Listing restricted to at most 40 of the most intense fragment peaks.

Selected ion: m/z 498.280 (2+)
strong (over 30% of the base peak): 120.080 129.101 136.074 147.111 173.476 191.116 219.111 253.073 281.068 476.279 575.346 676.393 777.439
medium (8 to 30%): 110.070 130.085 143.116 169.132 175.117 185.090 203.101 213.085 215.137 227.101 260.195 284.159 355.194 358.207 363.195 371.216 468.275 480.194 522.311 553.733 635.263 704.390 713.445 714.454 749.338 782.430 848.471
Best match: FATTVITSR
How sure: 0.99
Runners-up: nothing close
Modified residues: none | Elemental formula: C44H74N12O14 | Calculated monoisotopic mass: 994.5447 Da | Share of listed intensity explained: 48% | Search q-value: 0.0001 | Protein: Inter-alpha-trypsin inhibitor heavy chain H3-like isoform X1 (ROHU_006521, A0A498MUL6) | Location: 1560-1568 | Protein's organism: Labeo rohita
Fragment ions: 120.080 (imm F); 777.439 (y7+); 476.279 (y4+); 575.346 (y5+); 191.116 (a2+); 676.393 (y6+); 219.111 (b2+); 175.117 (y1+); 363.195 (y3+); 848.471 (y8+); 185.090 (internal TT-H2O); 215.137 (internal IT); 203.101 (internal TT)

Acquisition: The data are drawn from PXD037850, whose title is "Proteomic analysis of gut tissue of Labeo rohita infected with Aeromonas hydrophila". The sample derives from Labeo rohita. Experimental condition: material: intestine tissue; treatment: vehicle (PBS injection); time: 48 hours post infection. Enzyme used for proteolysis: trypsin. Setup: Orbitrap Fusion, HCD.